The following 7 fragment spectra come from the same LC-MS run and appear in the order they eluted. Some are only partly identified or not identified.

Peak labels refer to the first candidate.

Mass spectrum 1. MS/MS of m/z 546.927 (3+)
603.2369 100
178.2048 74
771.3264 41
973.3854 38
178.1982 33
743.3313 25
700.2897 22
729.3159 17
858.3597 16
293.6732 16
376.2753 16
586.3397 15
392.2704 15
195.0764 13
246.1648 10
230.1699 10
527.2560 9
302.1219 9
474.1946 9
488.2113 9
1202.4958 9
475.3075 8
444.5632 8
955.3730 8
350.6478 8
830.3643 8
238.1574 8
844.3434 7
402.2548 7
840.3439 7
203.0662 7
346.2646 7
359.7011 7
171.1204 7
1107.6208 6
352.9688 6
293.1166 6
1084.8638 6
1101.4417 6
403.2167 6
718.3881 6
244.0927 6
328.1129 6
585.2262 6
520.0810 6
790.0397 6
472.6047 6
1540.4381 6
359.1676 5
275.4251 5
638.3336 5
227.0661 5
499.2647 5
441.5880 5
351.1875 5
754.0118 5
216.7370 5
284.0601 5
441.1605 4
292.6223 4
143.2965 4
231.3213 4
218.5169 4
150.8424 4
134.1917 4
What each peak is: -
Suggested sequence: not identified

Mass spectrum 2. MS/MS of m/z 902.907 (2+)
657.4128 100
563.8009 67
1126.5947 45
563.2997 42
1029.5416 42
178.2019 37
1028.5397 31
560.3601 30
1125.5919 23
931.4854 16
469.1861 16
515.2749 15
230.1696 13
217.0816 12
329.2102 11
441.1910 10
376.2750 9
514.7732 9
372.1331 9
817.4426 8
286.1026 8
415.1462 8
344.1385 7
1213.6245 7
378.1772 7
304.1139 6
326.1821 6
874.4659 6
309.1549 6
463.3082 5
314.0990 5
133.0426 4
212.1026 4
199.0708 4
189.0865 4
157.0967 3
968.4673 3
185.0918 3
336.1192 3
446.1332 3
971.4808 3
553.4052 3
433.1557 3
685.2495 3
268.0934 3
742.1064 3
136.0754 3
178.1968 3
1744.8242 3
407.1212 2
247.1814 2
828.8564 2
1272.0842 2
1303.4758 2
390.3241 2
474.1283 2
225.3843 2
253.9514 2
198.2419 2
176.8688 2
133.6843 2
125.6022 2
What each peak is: {"133.0426": "immonium C(cam)", "157.0967": "int SP-CO", "185.0918": "int SP", "189.0865": "a(2)", "199.0708": "b(2)-H2O", "212.1026": "int PGG", "217.0816": "b(2)", "230.1696": "whole tag", "286.1026": "b(3)-H2O", "304.1139": "b(3)", "309.1549": "int PPGG", "372.1331": "int PGGC[Carbamidomethyl]", "376.2750": "y(1)", "415.1462": "b(4)-H2O", "433.1557": "b(4)", "463.3082": "y(2)", "469.1861": "int PPGGC[Carbamidomethyl]", "514.7732": "y(8)++", "560.3601": "y(3)", "563.2997": "y(9)++", "657.4128": "y(4)", "817.4426": "y(5)", "874.4659": "y(6)", "931.4854": "y(7)", "1028.5397": "y(8)", "1125.5919": "y(9)"}
Suggested sequence: TDSEC[Carbamidomethyl]SPPGGC[Carbamidomethyl]PPSK[TMT6plex]
Conf.: very strong

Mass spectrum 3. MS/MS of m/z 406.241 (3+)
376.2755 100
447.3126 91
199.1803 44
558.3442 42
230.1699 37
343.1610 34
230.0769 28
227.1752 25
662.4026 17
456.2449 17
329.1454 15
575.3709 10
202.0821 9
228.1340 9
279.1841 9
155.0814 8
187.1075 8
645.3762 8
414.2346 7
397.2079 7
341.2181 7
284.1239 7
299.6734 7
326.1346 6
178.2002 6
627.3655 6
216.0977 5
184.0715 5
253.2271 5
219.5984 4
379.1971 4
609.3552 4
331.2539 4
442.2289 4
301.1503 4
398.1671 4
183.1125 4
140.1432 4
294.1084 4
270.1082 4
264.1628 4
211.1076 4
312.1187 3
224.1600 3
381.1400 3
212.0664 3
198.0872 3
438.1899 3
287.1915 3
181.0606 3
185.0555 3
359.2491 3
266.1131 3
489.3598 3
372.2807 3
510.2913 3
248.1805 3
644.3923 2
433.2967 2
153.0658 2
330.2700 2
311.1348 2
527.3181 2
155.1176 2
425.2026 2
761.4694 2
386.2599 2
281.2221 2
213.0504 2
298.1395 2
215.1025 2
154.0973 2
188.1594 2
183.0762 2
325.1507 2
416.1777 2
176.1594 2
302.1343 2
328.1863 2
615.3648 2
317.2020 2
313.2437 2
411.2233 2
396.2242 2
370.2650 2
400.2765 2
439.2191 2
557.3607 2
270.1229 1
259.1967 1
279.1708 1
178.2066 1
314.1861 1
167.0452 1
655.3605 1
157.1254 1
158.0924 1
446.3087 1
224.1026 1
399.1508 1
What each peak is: {"187.1075": "int VS", "198.0872": "int SQ-H2O", "199.1803": "a(2)", "202.0821": "int ND-CO", "215.1025": "int DV", "216.0977": "int SQ", "224.1600": "y(2)++", "227.1752": "b(2)", "228.1340": "int LN", "230.0769": "int ND", "230.1699": "whole tag", "284.1239": "int DVS-H2O", "302.1343": "int DVS", "329.1454": "int NDV", "341.2181": "b(3)", "343.1610": "int LND", "359.2491": "y(1)-NH3", "376.2755": "y(1)", "416.1777": "int NDVS", "439.2191": "b(4)-NH3", "442.2289": "int LNDV", "447.3126": "y(2)", "456.2449": "b(4)", "557.3607": "y(3)-H2O", "558.3442": "y(3)-NH3", "575.3709": "y(3)", "644.3923": "y(4)-H2O", "645.3762": "y(4)-NH3", "662.4026": "y(4)", "761.4694": "y(5)"}
Suggested sequence: ILNDVSQAK[TMT6plex]
Conf.: very strong

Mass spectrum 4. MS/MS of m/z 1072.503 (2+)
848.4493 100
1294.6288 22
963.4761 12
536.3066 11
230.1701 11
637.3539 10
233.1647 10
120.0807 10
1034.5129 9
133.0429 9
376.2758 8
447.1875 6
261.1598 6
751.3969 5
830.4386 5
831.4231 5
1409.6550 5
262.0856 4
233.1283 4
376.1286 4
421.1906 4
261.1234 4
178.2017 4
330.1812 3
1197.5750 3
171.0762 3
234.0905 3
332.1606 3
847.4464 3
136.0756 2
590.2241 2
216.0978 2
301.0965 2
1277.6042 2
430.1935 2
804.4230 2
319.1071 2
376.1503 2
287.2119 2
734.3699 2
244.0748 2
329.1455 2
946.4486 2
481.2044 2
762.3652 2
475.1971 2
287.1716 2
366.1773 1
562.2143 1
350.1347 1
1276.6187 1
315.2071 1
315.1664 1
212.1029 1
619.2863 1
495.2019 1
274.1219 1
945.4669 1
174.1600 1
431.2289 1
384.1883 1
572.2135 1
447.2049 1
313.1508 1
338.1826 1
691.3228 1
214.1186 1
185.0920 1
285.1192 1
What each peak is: {"120.0807": "immonium F", "133.0429": "immonium C(cam)", "136.0756": "immonium Y", "212.1029": "int PN", "214.1186": "int GGV", "216.0978": "int NT", "230.1701": "whole tag", "233.1283": "int PY-CO", "233.1647": "a(2)", "234.0905": "int C[Carbamidomethyl]T-CO", "244.0748": "int C[Carbamidomethyl]T-H2O", "261.1234": "int PY", "261.1598": "b(2)", "262.0856": "int C[Carbamidomethyl]T", "274.1219": "int LC[Carbamidomethyl]", "301.0965": "int C[Carbamidomethyl]TG-H2O", "313.1508": "int PNT", "315.1664": "int TGGV", "319.1071": "int C[Carbamidomethyl]TG", "329.1455": "int GGVD", "332.1606": "int PYA", "350.1347": "int YAD", "376.1286": "int NTC[Carbamidomethyl]", "376.1503": "int DPY", "376.2758": "y(1)", "421.1906": "b(3)", "447.1875": "int DPYA", "536.3066": "y(2)", "637.3539": "y(3)", "734.3699": "y(4)-NH3", "751.3969": "y(4)", "830.4386": "y(5)-H2O", "831.4231": "y(5)-NH3", "848.4493": "y(5)", "945.4669": "y(6)-H2O", "946.4486": "y(6)-NH3", "963.4761": "y(6)", "1034.5129": "y(7)", "1197.5750": "y(8)", "1276.6187": "y(9)-H2O", "1277.6042": "y(9)-NH3", "1294.6288": "y(9)", "1409.6550": "y(10)"}
Suggested sequence: FLC[Carbamidomethyl]TGGVDPYADPNTC[Carbamidomethyl]K[TMT6plex]
Conf.: very strong

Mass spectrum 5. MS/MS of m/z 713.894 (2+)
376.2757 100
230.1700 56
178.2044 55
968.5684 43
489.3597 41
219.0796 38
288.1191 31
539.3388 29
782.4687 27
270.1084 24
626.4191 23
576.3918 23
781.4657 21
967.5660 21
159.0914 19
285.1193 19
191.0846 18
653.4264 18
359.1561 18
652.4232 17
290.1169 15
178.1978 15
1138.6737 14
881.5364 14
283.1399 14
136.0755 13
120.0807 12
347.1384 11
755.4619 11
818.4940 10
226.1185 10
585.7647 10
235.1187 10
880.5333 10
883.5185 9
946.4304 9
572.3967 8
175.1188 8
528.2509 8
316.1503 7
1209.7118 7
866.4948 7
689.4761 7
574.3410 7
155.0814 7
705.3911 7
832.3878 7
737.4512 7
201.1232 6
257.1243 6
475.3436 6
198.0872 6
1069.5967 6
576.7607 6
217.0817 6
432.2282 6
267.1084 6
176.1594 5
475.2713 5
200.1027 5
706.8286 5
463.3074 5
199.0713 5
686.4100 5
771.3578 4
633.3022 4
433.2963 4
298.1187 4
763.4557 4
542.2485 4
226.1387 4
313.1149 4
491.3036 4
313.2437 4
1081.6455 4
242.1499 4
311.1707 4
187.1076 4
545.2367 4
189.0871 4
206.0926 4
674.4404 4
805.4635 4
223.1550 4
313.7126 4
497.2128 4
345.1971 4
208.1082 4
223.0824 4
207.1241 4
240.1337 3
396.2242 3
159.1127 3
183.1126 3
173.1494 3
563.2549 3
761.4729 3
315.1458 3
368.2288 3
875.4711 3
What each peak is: {"136.0755": "immonium Y", "155.0814": "b(2)-CH4SO", "191.0846": "a(2)", "200.1027": "int AAG", "219.0796": "b(2)", "226.1185": "b(3)-CH4SO", "230.1700": "whole tag", "242.1499": "int AGI", "283.1399": "b(4)-CH4SO", "290.1169": "b(3)", "316.1503": "int SVE", "347.1384": "b(4)", "376.2757": "y(1)", "396.2242": "b(5)-CH4SO", "539.3388": "y(2)", "652.4232": "y(3)", "763.4557": "y(4)-H2O", "781.4657": "y(4)", "880.5333": "y(5)", "967.5660": "y(6)"}
Suggested sequence: M[Oxidation]AAGISVELYK[TMT6plex]
Conf.: very strong

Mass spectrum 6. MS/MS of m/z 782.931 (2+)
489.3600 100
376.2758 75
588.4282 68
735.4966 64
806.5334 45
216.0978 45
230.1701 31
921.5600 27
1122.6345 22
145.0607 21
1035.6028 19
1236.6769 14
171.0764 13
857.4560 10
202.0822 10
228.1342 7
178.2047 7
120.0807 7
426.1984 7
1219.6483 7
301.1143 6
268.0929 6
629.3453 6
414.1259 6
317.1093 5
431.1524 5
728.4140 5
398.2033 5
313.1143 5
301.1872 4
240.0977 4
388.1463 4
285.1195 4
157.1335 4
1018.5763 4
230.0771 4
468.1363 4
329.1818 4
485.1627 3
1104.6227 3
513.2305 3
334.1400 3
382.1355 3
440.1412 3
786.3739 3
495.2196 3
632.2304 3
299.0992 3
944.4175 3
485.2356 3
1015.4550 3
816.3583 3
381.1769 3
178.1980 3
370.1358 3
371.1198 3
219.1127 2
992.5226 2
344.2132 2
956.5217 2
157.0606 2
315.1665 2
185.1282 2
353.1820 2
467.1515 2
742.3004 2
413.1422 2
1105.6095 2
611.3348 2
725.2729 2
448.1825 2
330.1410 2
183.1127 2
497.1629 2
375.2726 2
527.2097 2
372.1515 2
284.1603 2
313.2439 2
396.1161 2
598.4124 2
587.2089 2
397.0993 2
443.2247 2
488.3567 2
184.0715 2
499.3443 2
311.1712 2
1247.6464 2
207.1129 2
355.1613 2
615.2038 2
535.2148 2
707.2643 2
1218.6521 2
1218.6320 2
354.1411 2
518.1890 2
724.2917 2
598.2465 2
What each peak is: {"120.0807": "immonium F", "145.0607": "b(2)", "157.1335": "int AL-CO", "184.0715": "int NS-H2O", "185.1282": "int AL", "202.0822": "int NS", "216.0978": "b(3)", "219.1127": "int AF", "228.1342": "int LN", "230.0771": "int ND", "230.1701": "whole tag", "299.0992": "int SND-H2O", "301.1143": "int NDA", "301.1872": "a(4)", "311.1712": "b(4)-H2O", "315.1665": "int LNS", "317.1093": "int SND", "329.1818": "b(4)", "334.1400": "int DAF", "376.2758": "y(1)", "388.1463": "int SNDA", "426.1984": "b(5)-NH3", "431.1524": "int NSND", "443.2247": "b(5)", "448.1825": "int NDAF", "489.3600": "y(2)", "513.2305": "b(6)-NH3", "588.4282": "y(3)", "735.4966": "y(4)", "742.3004": "b(8)-NH3", "806.5334": "y(5)", "921.5600": "y(6)", "1018.5763": "y(7)-NH3", "1035.6028": "y(7)", "1104.6227": "y(8)-H2O", "1105.6095": "y(8)-NH3", "1122.6345": "y(8)", "1219.6483": "y(9)-NH3", "1236.6769": "y(9)"}
Suggested sequence: SGALNSNDAFVLK[TMT6plex]
Conf.: very strong

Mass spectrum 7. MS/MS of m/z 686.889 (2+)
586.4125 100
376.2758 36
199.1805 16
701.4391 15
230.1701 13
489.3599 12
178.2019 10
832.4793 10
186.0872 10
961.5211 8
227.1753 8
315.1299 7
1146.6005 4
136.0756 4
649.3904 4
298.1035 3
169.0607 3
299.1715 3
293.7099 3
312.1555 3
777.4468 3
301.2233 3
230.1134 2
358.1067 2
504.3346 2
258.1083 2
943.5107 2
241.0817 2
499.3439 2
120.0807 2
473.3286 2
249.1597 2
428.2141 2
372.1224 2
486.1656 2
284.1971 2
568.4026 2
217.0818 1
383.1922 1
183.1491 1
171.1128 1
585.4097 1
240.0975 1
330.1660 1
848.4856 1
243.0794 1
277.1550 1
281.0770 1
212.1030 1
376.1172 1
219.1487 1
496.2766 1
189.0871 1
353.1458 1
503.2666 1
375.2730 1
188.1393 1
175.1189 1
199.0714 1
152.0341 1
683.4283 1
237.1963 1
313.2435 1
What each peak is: {"171.1128": "int LG", "186.0872": "int GQ", "199.1805": "a(2)", "227.1753": "b(2)", "230.1134": "int QE-CO", "230.1701": "whole tag", "240.0975": "int QE-H2O", "258.1083": "int QE", "284.1971": "b(3)", "299.1715": "int LGQ", "315.1299": "int GQE", "358.1067": "int EMD-H2O", "376.1172": "int EMD", "376.2758": "y(1)", "428.2141": "int LGQE", "489.3599": "y(2)", "568.4026": "y(3)-H2O", "586.4125": "y(3)", "683.4283": "y(4)-H2O", "701.4391": "y(4)", "832.4793": "y(5)", "943.5107": "y(6)-H2O", "961.5211": "y(6)", "1146.6005": "y(8)"}
Suggested sequence: LLGQEMDPLK[TMT6plex]
Conf.: very strong

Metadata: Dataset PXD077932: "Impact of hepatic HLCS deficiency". Sample source (organism): Mus musculus. The sample: run type: fraction series; material: liver; genotype: Hlcs floxed; time: 24 h fasted; tmt mix: eGFP-injected control and iCre-injected Hlcs liver knockout; fraction: 15. Digestion was done with trypsin. The peptide ions were fragmented by HCD; the mass spectrometer was Orbitrap Fusion Lumos.